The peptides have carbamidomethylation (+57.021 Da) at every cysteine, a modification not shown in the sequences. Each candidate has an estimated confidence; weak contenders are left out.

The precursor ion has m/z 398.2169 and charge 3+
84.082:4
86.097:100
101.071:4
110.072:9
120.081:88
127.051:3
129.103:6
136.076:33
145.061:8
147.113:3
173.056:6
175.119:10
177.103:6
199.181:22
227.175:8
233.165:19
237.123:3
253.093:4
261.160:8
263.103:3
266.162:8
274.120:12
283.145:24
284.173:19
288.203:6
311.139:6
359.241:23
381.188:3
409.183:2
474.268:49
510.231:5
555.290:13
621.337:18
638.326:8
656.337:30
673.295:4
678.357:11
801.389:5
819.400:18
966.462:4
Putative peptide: ILFYTGVN[Deamidated]HK
Match confidence: high
Monoisotopic mass: 1191.6288 Da
Intensity explained: 72%
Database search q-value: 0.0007
Residues the ladder does not order: G6-N8
Identified fragments: 84.082 = imm. K-NH3 | 86.097 = imm. L/I | 110.072 = imm. H | 120.081 = imm. F | 129.103 = y1-H2O | 136.076 = imm. Y | 147.113 = y1 | 199.181 = a2 | 227.175 = b2 | 233.165 = internal-LF-CO | 253.093 = internal-N[Deamidated]H | 261.160 = internal-LF | 266.162 = y2-H2O | 283.145 = internal-FY-CO | 284.173 = y2 | 311.139 = internal-FY | 381.188 = y3-H2O | 409.183 = internal-GVN[Deamidated]H | 555.290 = y5 | 638.326 = y6-H2O | 656.337 = y6 | 801.389 = y7-H2O | 819.400 = y7 | 966.462 = y8

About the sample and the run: The biological source of the sample is Enterobacter cloacae. The digesting enzyme was trypsin. The mass spectrometer was Q Exactive Plus. The software merged each recognised isotope cluster into one peak at charge 1.